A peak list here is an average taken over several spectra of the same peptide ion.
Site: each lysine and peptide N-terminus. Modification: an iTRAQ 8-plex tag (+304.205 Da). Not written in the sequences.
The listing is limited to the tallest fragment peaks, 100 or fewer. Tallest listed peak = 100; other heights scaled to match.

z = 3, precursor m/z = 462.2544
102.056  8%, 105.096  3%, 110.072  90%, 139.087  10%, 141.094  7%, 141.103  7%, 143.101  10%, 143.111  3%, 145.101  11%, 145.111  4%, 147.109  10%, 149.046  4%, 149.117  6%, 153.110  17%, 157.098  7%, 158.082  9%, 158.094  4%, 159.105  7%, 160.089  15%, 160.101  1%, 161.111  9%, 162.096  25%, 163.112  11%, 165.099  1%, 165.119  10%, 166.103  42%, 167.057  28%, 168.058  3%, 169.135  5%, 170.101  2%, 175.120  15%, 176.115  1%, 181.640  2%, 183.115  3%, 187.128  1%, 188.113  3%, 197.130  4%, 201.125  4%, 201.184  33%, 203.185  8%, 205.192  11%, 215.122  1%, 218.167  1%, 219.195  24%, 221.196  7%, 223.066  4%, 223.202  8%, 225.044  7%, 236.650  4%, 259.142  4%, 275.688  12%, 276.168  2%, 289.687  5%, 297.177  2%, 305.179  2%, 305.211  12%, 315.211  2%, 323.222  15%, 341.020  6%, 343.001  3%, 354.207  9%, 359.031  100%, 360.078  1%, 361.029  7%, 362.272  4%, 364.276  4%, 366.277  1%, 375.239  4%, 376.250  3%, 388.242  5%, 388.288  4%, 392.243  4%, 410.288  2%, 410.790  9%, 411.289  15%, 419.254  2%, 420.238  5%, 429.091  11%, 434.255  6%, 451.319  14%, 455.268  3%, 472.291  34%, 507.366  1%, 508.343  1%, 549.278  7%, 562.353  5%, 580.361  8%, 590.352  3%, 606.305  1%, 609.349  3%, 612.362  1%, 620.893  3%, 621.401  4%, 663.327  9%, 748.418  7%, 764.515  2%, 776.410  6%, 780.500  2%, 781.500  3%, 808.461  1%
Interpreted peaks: y1 +R = 175.120, y2 +T = 276.168, y3 +V = 375.239, y4 +P = 472.291, y4++ = 236.650, y5 +H = 609.349, y5++ = 305.179, b1 +E = 434.255, b2 +N(deam) = 549.278, b3 +G = 606.305, b4 +G = 663.327, b5 +L = 776.410, y1-NH3 = 158.094, y2-NH3 = 259.142, y4-NH3 = 455.268, a5 = 748.418, imm E = 102.056, imm H = 110.072, cleaved tag = 305.211
Leading candidate: EN(deam)GGLHPVTR
Probability correct: 0.99
Modified residues: deamidation on N2
Elemental formula: C52[13C]7H97N18[15N]O19
Theoretical neutral mass: 1383.7413 Da
Intensity explained: 25%
Organism: Escherichia coli

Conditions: The sample derives from Escherichia coli. Frag. method: HCD.